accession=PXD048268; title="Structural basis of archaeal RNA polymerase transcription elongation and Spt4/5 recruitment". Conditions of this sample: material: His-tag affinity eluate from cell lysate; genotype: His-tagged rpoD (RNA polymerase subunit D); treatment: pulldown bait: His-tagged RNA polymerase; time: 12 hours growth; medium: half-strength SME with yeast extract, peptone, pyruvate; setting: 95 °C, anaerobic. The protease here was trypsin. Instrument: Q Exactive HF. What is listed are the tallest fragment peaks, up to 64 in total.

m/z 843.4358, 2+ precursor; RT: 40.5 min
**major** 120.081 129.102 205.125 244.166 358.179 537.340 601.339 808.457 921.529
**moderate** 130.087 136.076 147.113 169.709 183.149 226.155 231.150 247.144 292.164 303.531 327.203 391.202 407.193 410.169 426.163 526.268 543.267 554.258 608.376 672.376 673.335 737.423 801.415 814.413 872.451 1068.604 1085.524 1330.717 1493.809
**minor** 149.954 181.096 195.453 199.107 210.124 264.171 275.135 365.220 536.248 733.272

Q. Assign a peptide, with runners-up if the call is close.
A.
* KYDFFIAEAPLM(+15.99)PK (prob. 0.99)

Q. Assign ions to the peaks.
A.
120.081: imm F
129.102: y1-H2O+
130.087: y1-NH3+
136.076: imm Y
147.113: y1+
226.155: y2-H2O+
244.166: y2+
264.171: a2+
275.135: b2-NH3+
292.164: b2+
327.203: y3-CH4SO+
358.179: internal PLM(+15.99)
391.202: y3+
407.193: b3+
410.169: internal DFF
426.163: internal YDF
526.268: a4+
536.248: b4-H2O+
537.340: y5-CH4SO+
543.267: b9++
554.258: b4+
601.339: y5+
608.376: y6-CH4SO+
672.376: y6+
737.423: y7-CH4SO+
801.415: y7+
808.457: y8-CH4SO+
814.413: b6+
872.451: y8+
1068.604: y10-CH4SO+
1085.524: b9+